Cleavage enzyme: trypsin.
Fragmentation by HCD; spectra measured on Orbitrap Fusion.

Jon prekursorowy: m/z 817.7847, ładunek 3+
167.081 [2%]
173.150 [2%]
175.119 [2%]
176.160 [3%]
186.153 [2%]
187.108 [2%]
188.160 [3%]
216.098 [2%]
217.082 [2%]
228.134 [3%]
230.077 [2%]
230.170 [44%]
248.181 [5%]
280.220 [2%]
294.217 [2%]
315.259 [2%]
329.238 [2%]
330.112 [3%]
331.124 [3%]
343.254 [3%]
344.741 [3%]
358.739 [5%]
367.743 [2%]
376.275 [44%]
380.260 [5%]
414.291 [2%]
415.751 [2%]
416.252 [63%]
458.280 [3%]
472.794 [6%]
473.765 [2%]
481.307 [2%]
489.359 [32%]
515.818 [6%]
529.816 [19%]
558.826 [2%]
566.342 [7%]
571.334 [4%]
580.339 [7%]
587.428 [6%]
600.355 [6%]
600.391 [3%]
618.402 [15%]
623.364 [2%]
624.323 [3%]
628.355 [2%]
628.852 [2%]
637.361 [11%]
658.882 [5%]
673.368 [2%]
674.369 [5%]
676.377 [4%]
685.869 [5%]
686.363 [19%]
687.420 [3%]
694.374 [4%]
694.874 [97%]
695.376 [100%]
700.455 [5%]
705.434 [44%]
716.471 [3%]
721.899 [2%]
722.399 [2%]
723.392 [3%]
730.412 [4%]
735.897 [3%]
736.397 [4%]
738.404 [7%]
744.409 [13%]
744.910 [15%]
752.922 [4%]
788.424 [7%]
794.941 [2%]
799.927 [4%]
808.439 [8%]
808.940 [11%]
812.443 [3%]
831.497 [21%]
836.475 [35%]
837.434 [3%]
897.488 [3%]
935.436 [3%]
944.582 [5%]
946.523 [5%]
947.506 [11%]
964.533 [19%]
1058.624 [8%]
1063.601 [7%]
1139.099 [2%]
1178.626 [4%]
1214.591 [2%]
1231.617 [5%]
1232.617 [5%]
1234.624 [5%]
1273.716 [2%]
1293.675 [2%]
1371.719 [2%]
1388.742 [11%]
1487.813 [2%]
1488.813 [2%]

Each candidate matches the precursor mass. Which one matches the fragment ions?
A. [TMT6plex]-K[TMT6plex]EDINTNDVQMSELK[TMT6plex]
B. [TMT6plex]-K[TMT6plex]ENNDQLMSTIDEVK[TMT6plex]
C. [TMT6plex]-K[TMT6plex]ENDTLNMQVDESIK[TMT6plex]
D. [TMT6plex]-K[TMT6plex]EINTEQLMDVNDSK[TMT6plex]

Option: A; peptide: [TMT6plex]-K[TMT6plex]EDINTNDVQMSELK[TMT6plex]. b and y ions with a match: 26 for A, 5 for B, 11 for C and 5 for D.

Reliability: 99%
Peak annotations: {"376.275": "y1", "489.359": "y2", "618.402": "y3", "705.434": "y4", "836.475": "y5", "964.533": "y6", "1063.601": "y7", "1178.626": "y8", "587.428": "b1", "294.217": "b1^2+", "716.471": "b2", "358.739": "b2^2+", "831.497": "b3", "416.252": "b3^2+", "944.582": "b4", "472.794": "b4^2+", "1058.624": "b5", "529.816": "b5^2+", "580.339": "b6^2+", "1273.716": "b7", "637.361": "b7^2+", "1388.742": "b8", "694.874": "b8^2+", "1487.813": "b9", "744.409": "b9^2+", "808.439": "b10^2+", "600.391": "y3-H2O", "687.420": "y4-H2O", "946.523": "y6-H2O", "947.506": "y6-NH3", "473.765": "y6-H2O^2+", "571.334": "b6-H2O^2+", "628.355": "b7-H2O^2+", "628.852": "b7-NH3^2+", "1371.719": "b8-NH3", "685.869": "b8-H2O^2+", "686.363": "b8-NH3^2+", "735.897": "b9-NH3^2+", "799.927": "b10-NH3^2+", "216.098": "int NT", "217.082": "int SE", "228.134": "int IN", "230.077": "int ND", "331.124": "int TND", "230.170": "intact tag", "695.376": "b8^2+ iso1", "736.397": "b9-NH3^2+ iso1", "744.910": "b9^2+ iso1", "808.940": "b10^2+ iso1", "1488.813": "b9 iso1"}